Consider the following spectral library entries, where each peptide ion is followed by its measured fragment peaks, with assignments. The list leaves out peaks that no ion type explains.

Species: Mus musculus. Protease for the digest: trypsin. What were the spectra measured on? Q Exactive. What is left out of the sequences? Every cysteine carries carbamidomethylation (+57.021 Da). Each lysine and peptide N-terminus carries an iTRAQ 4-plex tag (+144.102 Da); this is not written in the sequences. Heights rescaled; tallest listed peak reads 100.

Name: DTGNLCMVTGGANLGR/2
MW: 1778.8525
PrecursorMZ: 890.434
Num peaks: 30
112.087 7 immonium R-NH3
145.109 41 intact tag
158.092 20 y1-NH3
175.119 74 y1
216.098 8 int TGG
232.140 11 y2
260.136 52 b1
273.119 9 int TGN
333.189 8 a2
345.224 16 y3
361.183 17 b2
418.205 16 b3
442.240 12 y4-NH3
504.255 13 a4
514.238 7 b4-H2O
532.248 100 b4
617.337 16 a5
627.320 10 b5-H2O
644.351 23 y7
645.331 34 b5
745.397 39 y8
777.368 10 a6
805.363 24 b6
844.465 26 y9
936.401 8 b7
975.505 31 y10
1135.534 41 y11
1248.617 18 y12
1419.679 10 y14
1520.722 9 y15
Certainty: 0.99

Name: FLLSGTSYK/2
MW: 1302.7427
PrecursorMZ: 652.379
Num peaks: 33
120.081 5 immonium F
136.076 6 immonium Y
145.109 64 intact tag
201.124 3 int LS
228.098 5 int SGT-H2O
246.109 3 int SGT
264.183 24 a1
291.215 81 y1
292.177 85 b1
377.266 9 a2
405.262 52 b2
454.278 56 y2
490.351 12 a3
518.347 24 b3
523.300 6 y3-H2O
541.310 45 y3
587.369 10 b4-H2O
605.377 7 b4
624.346 3 y4-H2O
642.360 19 y4
644.388 2 b5-H2O
662.401 4 b5
681.369 6 y5-H2O
699.380 46 y5
745.440 3 b6-H2O
763.449 3 b6
768.401 14 y6-H2O
786.412 100 y6
832.472 3 b7-H2O
881.484 8 y7-H2O
899.497 55 y7
994.569 6 y8-H2O
1012.580 36 y8
Certainty: 0.99

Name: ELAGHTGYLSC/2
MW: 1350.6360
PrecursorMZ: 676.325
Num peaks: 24
110.071 41 immonium H
133.043 11 immonium C(cam)
136.076 39 immonium Y
145.109 53 intact tag
179.048 55 y1
246.157 14 a1
266.080 46 y2
274.152 20 b1
322.139 9 int TGY
326.680 53 b5^2+
368.199 35 b6-H2O^2+
377.204 43 b6^2+
387.236 17 b2
396.709 100 b7-H2O^2+
405.715 82 b7^2+
458.273 19 b3
487.246 29 b8^2+
515.295 71 b4
624.360 39 a5
652.356 21 b5
792.413 10 b7-H2O
810.427 19 b7
945.491 13 a8
973.489 12 b8
Certainty: 0.99

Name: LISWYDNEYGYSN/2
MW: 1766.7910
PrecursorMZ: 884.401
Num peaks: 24
133.061 22 y1
136.076 100 immonium Y
145.108 40 intact tag
159.092 8 immonium W
193.097 19 int YG-CO
202.082 7 y2-H2O
203.066 27 y2-NH3
220.093 31 y2
221.092 9 int YG
223.108 7 int YS-CO
230.198 23 a1
251.102 9 int YS
258.193 52 b1
308.124 5 int GYS
371.277 23 b2
440.299 35 b3-H2O
458.310 32 b3
616.397 12 a4
626.378 20 b4-H2O
644.389 10 b4
807.454 7 b5
922.480 22 b6
1036.519 11 b7
1165.563 10 b8
Certainty: 0.99